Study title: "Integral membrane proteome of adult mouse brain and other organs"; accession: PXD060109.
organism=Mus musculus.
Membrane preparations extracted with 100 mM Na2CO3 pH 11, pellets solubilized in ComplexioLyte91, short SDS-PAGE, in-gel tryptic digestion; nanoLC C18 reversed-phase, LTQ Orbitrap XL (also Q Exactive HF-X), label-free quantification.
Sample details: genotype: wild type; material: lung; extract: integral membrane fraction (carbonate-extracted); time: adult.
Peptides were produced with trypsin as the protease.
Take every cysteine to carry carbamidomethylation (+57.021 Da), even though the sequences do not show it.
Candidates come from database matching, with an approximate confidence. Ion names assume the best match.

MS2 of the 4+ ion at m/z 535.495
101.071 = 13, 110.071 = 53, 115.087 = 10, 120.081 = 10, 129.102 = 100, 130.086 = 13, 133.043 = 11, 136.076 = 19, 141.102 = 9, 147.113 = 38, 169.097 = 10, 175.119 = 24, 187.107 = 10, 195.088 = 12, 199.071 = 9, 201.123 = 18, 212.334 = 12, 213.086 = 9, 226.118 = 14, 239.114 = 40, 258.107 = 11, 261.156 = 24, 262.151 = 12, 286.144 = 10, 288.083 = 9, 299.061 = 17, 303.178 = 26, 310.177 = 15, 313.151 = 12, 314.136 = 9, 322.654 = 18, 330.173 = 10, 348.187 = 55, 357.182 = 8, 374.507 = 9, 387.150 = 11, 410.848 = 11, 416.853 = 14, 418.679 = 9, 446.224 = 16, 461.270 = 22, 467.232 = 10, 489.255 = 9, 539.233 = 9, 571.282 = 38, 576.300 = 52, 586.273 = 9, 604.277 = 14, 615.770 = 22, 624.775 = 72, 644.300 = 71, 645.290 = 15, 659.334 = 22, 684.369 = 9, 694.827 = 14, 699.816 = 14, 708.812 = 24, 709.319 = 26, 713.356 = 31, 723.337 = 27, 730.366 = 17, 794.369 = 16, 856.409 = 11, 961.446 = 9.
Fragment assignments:
- 147.113: y1
- 261.156: y2
- 348.187: y3
- 461.270: y4
- 576.300: y5
- 723.337: y6
- 794.369: y7
- 239.114: b2
- 489.255: b4
- 604.277: b5
- 624.775: b11++
- 416.853: b11+++
- 708.812: b13++
- 129.102: y1-H2O
- 130.086: y1-NH3
- 330.173: y3-H2O
- 659.334: y6-CH4SO
- 586.273: b5-H2O
- 615.770: b11-H2O++
- 699.816: b13-H2O++
- 141.102: int. PA-CO
- 169.097: int. PA
- 201.123: int. IS
- 213.086: int. PD
- 226.118: int. GPA
- 313.151: int. SGPA
- 110.071: H immonium
- 133.043: C(cam) immonium
- 709.319: b13++ iso1
Putative peptide: HTHIDKPDCSGPAM[Oxidation]DISNK [99%]
Chemical formula: C87H139N27O32S2 | Calculated mass: 2137.9521 Da | Matched intensity: 58% | Cleavages seen: 11 of 18 | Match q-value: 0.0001 | Protein match: Transmembrane 9 superfamily member 2 (Tm9sf2, P58021) | Residues: 241-259 | Taxon: Mus musculus